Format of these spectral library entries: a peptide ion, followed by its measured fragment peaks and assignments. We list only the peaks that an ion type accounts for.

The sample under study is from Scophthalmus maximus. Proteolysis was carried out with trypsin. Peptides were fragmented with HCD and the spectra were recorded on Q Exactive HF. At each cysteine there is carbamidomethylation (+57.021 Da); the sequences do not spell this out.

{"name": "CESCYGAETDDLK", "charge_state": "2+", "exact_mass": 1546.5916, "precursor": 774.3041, "peakList": [[129.102, 396, "y1-H2O+"], [130.086, 119, "y1-NH3+"], [133.043, 298, "a1+"], [136.076, 79, "imm Y"], [147.113, 293, "y1+"], [203.102, 106, "int ET-CO"], [231.097, 157, "int ET"], [248.069, 84, "int SC"], [260.196, 136, "y2+"], [262.086, 524, "a2+"], [290.081, 654, "b2+"], [359.101, 113, "b3-H2O+"], [377.112, 348, "b3+"], [490.250, 95, "y4+"], [519.132, 115, "b4-H2O+"], [591.296, 211, "y5+"], [720.337, 179, "y6+"], [765.303, 245, "p-H2O++"], [791.373, 164, "y7+"], [848.401, 999, "y8+"], [1011.462, 598, "y9+"], [1171.489, 307, "y10+"], [1258.528, 823, "y11+"]]}
Confidence: near certain

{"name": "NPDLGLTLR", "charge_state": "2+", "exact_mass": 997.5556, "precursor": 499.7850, "peakList": [[175.119, 575, "y1+"], [195.078, 219, "b2-NH3+"], [212.103, 300, "b2+"], [288.204, 185, "y2+"], [389.253, 354, "y3+"], [442.766, 528, "y8++"], [502.336, 218, "y4+"], [559.357, 999, "y5+"], [787.468, 523, "y7+"], [884.514, 177, "y8+"]]}
Confidence: near certain

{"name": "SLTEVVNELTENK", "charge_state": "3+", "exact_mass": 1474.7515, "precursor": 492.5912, "peakList": [[129.103, 604, "y1-H2O+"], [147.113, 318, "y1+"], [173.129, 999, "a2+"], [183.113, 231, "b2-H2O+"], [201.124, 539, "b2+"], [261.156, 334, "y2+"], [390.196, 225, "y3+"], [413.211, 321, "b4-H2O+"], [431.207, 243, "b4+"], [512.275, 310, "b5-H2O+"], [604.335, 392, "y5+"], [847.416, 351, "y7+"], [946.485, 268, "y8+"]]}
Confidence: near certain

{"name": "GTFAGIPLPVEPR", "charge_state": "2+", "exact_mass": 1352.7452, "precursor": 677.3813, "peakList": [[120.081, 691, "imm F"], [175.119, 88, "y1+"], [272.173, 78, "y2+"], [276.135, 31, "int FAG"], [288.134, 80, "b3-H2O+"], [416.194, 73, "b5-H2O+"], [434.202, 68, "b5+"], [519.290, 80, "a6+"], [529.277, 104, "b6-H2O+"], [547.287, 34, "b6+"], [597.336, 73, "y5+"], [807.473, 999, "y7+"], [977.577, 145, "y9+"]]}
Confidence: near certain

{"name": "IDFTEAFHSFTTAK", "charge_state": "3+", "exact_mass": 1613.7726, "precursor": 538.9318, "peakList": [[110.071, 352, "imm H"], [120.081, 999, "imm F"], [129.102, 640, "y1-H2O+"], [130.087, 198, "y1-NH3+"], [147.113, 568, "y1+"], [201.124, 536, "a2+"], [218.149, 339, "y2+"], [229.119, 677, "b2+"], [235.108, 228, "int SF"], [364.149, 285, "int DFT"], [505.260, 315, "y9++"], [569.779, 250, "y10++"], [620.309, 581, "y11++"], [654.339, 470, "y6+"], [693.830, 275, "y12++"], [751.364, 718, "y13++"], [791.399, 505, "y7+"], [938.467, 276, "y8+"], [1009.511, 489, "y9+"]]}
Confidence: near certain